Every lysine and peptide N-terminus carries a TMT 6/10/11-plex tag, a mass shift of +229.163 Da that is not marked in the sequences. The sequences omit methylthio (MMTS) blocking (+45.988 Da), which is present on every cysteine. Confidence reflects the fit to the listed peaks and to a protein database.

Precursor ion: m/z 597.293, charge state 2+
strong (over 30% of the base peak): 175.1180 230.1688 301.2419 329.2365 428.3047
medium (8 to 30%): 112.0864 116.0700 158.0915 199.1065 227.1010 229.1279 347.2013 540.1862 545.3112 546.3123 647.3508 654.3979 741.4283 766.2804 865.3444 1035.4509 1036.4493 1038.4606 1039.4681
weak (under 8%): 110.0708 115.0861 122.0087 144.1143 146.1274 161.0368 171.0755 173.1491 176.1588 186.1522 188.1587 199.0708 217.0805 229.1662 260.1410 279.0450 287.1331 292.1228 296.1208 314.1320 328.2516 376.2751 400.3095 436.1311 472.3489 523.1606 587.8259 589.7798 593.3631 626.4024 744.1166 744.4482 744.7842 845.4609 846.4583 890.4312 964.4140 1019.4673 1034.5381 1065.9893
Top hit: VVPESCER
Match confidence: 99%
PTMs: only the fixed ones; Monoisotopic mass: 1192.5783 Da; Bonds covered: 6 of 7; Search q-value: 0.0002
What each peak is: y1 +R (175.1180) | y4 +SCE (540.1862) | y6 +PE (766.2804) | y7 +V (865.3444) | b1 +V (329.2365) | b2 +V (428.3047) | b4 +PE (654.3979) | b5 +S (741.4283) | b6 +C (890.4312) | b7 +E (1019.4673) | y1-NH3 (158.0915) | y2-NH3 (287.1331) | y3-NH3 (436.1311) | y4-NH3 (523.1606) | a1 (301.2419) | a2 (400.3095) | a4 (626.4024) | ES-H2O internal (199.0708) | PE-CO internal (199.1065) | ES internal (217.0805) | PE internal (227.1010) | CE internal (279.0450) | PES-H2O internal (296.1208) | PES internal (314.1320) | imm(R-NH3) (112.0864) | tag ion (230.1688)

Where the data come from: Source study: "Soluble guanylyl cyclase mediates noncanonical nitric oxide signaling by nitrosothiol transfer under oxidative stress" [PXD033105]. The study covers Mus musculus and Rattus norvegicus. Digest: trypsin. Spectra were acquired on Q Exactive HF.